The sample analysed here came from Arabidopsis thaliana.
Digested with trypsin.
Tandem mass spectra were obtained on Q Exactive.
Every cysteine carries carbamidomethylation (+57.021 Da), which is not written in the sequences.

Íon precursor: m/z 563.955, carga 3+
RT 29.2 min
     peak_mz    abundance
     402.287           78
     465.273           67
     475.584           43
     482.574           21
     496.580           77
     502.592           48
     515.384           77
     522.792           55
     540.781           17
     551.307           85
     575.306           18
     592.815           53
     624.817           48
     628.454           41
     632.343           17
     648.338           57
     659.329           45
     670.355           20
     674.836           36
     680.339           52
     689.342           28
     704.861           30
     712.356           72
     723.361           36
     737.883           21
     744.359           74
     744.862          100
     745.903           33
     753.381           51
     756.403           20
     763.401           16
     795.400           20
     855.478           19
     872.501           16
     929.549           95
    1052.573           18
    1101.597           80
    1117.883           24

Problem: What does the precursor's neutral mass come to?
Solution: 1688.843 Da. Working: subtract the proton mass 1.00728 from the m/z, then multiply by 3.

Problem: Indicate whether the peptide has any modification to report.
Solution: Yes, list oxidation on M5 and deamidation on N7.

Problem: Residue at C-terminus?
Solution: Arginine (R)

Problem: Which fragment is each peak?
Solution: 744.862 (y13-NH3++); 929.549 (y8+); 551.307 (y10++); 1101.597 (y10+); 402.287 (y3+); 744.359 (y13-H2O++); 465.273 (y8++); 522.792 (y9++); 680.339 (y12-H2O++); 753.381 (y13++); 624.817 (y11++); 628.454 (y5+); 689.342 (y12++)

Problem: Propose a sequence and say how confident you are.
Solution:
- ALQEM[Oxidation]GN[Deamidated]GEDLLVKR	almost certain, 99%

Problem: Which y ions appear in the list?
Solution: y3, y5, y8, y9, y10, y11, y12 and y13.